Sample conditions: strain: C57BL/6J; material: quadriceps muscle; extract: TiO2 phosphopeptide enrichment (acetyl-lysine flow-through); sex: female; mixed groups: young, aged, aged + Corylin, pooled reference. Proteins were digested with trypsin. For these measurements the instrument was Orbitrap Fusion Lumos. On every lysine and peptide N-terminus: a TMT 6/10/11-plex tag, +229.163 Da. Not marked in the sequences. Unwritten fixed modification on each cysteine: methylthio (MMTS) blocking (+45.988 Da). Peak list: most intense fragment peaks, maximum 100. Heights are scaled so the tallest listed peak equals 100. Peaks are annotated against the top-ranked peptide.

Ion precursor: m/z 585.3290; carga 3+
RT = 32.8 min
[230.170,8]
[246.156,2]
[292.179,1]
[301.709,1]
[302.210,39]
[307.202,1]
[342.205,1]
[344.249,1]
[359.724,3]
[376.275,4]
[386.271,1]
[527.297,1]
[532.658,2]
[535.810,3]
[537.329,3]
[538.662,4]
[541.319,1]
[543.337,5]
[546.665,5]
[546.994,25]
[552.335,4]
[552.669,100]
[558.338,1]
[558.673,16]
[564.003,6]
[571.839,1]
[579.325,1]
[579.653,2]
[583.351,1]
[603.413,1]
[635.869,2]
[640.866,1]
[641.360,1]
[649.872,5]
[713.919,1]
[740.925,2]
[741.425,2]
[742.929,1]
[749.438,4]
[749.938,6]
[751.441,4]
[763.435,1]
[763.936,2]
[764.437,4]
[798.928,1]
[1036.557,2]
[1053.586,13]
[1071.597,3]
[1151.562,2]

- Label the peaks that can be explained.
  376.275 y1; 603.413 y3; 302.210 y3^2+; 359.724 y4^2+; 537.329 y7^2+; 386.271 b1; 1151.562 b7; 571.839 y8-H3PO4^2+; 635.869 y9-H3PO4^2+; 583.351 b3-H3PO4; 292.179 b3-H3PO4^2+; 1053.586 b7-H3PO4; 527.297 b7-H3PO4^2+; 640.866 b9-H3PO4^2+; 552.669 p-H3PO4^3+; 579.325 p-H2O^3+; 579.653 p-NH3^3+; 230.170 cleaved tag

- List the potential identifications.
  RQS(ph)LIEDARK
Assignment confidence: very high, 99%